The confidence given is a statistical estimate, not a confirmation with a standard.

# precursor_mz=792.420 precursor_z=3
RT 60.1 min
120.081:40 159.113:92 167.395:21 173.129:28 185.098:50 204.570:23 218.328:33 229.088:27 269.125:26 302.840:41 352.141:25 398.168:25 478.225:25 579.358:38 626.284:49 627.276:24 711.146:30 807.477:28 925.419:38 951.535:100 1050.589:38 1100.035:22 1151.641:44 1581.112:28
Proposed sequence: SVPGNEEVIDAITVGSEVLYRK (low, 60%)
Marked peaks:
120.081:40 [n/a] 159.113:92 [a2] 167.395:21 [n/a] 173.129:28 [n/a] 185.098:50 [n/a] 204.570:23 [n/a] 218.328:33 [n/a] 229.088:27 [n/a] 269.125:26 [int PGN] 302.840:41 [n/a] 352.141:25 [n/a] 398.168:25 [int PGNE] 478.225:25 [n/a] 579.358:38 [y4] 626.284:49 [n/a] 627.276:24 [n/a] 711.146:30 [n/a] 807.477:28 [y6] 925.419:38 [n/a] 951.535:100 [y8] 1050.589:38 [y9] 1100.035:22 [n/a] 1151.641:44 [y10] 1581.112:28 [n/a]

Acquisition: Experimental condition: material: conidial surface peptides (trypsin shaving); medium: potato dextrose agar. The protease here was trypsin. Recorded on Q Exactive HF.